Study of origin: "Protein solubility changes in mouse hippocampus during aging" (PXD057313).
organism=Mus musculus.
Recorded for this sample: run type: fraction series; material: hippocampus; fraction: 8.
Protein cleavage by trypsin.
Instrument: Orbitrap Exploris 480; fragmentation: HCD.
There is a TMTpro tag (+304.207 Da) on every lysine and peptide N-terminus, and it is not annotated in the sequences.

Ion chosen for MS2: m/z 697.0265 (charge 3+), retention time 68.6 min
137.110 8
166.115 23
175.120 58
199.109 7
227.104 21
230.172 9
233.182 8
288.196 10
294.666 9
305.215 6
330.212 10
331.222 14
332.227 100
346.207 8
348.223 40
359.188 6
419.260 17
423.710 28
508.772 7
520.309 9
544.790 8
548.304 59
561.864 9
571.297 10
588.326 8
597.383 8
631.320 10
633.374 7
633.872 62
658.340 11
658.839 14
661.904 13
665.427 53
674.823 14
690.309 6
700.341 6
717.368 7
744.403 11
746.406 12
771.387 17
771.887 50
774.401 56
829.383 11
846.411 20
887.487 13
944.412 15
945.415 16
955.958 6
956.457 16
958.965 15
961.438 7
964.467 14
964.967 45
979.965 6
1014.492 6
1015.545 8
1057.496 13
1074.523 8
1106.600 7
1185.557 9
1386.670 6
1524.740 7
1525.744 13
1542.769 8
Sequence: NEPELQLDEEQERR, probability 0.99
PTMs: only the fixed ones
Calculated monoisotopic mass: 2088.0408 Da
Error: +8.1 ppm
Share of listed intensity explained: 47%
Cleavages seen: 11 of 13
Matched peaks: 548.30 -> b2, 175.12 -> y1, 774.40 -> b4, 423.71 -> y6(2+), 166.12 -> y2(2+), 227.10 -> int EP, 846.41 -> y6, 419.26 -> b1, 771.39 -> y12(2+), 945.42 -> y7-17 iso1, 944.41 -> y7-17, 331.22 -> y2, 658.84 -> y10(2+) iso1, 887.49 -> b5, 1057.50 -> y8-17, 746.41 -> a4, 658.34 -> y10(2+), 829.38 -> y6-17, 571.30 -> y4-17, 1185.56 -> y9-17, 520.31 -> a2, 294.67 -> y4(2+), 588.33 -> y4, 1074.52 -> y8, 1015.55 -> b6, 199.11 -> int EP-28, 1524.74 -> y12-17, 961.44 -> y7, 717.37 -> y5, 305.22 -> tag ion, 700.34 -> y5-17, 359.19 -> y5(2+)